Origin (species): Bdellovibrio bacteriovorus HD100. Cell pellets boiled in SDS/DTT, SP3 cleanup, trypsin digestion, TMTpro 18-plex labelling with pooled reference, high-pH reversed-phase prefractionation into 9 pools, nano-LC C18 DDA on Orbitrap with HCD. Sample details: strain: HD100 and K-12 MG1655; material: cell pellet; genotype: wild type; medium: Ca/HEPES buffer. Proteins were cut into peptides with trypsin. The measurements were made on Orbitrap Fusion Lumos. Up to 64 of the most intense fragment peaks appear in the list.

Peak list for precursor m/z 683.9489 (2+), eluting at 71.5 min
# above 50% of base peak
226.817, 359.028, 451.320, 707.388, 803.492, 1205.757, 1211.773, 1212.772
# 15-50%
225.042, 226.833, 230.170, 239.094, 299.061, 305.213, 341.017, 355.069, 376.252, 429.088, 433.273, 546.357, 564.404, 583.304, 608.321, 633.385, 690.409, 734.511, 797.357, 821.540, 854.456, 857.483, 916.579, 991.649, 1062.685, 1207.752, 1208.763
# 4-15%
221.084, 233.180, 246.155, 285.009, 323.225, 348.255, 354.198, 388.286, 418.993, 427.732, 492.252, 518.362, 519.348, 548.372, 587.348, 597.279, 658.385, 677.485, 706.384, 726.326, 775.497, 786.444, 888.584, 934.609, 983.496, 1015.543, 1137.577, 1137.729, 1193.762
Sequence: [TMTpro]-AGLSGLIK[TMTpro] (0.99)
Theoretical neutral mass: 1365.8841 Da
Backbone bonds with an ion: 7 of 7
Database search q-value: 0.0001
Protein match: Heptosyltransferase (Bd2366, Q6MKM2)
Species: Bdellovibrio bacteriovorus
Fragment matches:
451.320: y1
803.492: b6
916.579: b7
546.357: b3
564.404: y2
821.540: y5
433.273: b2
690.409: b5
991.649: y7
376.252: b1
305.213: tag ion
633.385: b4
734.511: y4
775.497: a6
518.362: a3
348.255: a1
677.485: y3
888.584: a7